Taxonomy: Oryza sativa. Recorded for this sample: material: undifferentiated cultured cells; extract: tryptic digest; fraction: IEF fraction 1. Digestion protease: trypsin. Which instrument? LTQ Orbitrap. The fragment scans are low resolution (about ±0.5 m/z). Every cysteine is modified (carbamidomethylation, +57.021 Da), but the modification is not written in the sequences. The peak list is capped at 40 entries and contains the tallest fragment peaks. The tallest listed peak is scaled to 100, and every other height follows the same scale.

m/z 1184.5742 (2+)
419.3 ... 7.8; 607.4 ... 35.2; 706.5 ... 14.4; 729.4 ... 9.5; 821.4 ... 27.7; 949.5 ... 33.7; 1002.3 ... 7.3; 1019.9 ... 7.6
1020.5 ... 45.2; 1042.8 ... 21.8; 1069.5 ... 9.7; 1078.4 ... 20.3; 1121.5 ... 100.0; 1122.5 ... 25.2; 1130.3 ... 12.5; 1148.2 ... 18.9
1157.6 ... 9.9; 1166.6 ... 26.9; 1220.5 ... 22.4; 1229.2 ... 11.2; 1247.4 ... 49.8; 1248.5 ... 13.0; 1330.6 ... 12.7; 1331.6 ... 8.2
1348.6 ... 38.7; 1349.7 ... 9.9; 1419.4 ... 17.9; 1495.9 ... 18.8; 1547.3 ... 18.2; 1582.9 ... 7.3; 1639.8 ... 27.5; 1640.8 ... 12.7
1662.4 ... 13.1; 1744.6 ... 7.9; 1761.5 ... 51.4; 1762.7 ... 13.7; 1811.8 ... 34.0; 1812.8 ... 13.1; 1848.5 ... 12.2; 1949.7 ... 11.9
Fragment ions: 419.3 (y3), 607.4 (y5), 706.5 (y6), 821.4 (y7), 949.5 (y8), 1121.5 (y10), 1220.5 (y11), 1348.6 (y12), 1495.9 (y13), 1582.9 (y14), 1639.8 (y15), 1811.8 (y17), 1042.8 (y19^2), 1078.4 (y20^2), 729.4 (b7), 1247.4 (b12), 1761.5 (b17), 1949.7 (b19), 1069.5 (y20-18^2), 1130.3 (b11-18), 1744.6 (b17-17), 1020.5 (y9 or b10), 1330.6 (b13-18 or y12-18), 1122.5 (y10 13C), 1248.5 (b12 13C), 1349.7 (y12 13C), 1640.8 (y15 13C), 1762.7 (b17 13C), 1812.8 (y17 13C)
Top candidate: VIACIGDGSFQVTAQDVSTMIR
ID confidence: 0.99
PTMs: only the fixed ones; Molecular formula: C100H166N28O34S2; Precursor mass error: -9.5 ppm; Explained intensity: 82%; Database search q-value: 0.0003; Measured neutral mass: 2367.134 Da